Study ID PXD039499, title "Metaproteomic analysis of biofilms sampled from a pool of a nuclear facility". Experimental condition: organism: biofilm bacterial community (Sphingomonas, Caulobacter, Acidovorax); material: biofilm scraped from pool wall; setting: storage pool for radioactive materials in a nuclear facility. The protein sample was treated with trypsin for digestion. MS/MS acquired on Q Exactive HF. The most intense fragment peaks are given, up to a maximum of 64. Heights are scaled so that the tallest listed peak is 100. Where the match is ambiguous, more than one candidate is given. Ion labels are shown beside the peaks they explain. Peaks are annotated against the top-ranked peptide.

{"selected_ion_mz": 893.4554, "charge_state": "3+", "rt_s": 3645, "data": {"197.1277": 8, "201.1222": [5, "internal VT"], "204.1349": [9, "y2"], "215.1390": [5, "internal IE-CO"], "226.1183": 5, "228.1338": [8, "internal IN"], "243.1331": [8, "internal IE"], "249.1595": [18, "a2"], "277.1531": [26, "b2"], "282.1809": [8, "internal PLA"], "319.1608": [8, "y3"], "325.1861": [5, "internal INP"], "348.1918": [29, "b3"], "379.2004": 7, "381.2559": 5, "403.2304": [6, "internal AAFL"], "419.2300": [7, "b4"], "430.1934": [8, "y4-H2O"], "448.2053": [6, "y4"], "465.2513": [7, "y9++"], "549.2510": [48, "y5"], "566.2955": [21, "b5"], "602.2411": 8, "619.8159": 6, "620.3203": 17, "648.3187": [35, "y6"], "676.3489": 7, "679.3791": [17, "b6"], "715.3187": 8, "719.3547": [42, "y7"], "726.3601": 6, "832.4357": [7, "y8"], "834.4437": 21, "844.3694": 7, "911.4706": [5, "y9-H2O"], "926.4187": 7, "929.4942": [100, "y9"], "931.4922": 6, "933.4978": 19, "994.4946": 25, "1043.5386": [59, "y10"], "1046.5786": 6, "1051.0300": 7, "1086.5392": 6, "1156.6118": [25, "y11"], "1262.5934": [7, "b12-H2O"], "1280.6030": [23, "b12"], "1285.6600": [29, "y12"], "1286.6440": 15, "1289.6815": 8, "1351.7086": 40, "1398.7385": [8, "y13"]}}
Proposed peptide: LYAAFLGTDAEQIEINPLAVTEDGK [0.99]
Calculated monoisotopic mass: 2677.3487 Da
Error: -1.6 ppm
Intensity explained: 70%
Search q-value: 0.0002
Precursor neutral mass: 2677.344 Da
Order taken from the database: L1-Y2, G7-Q12, G24-K25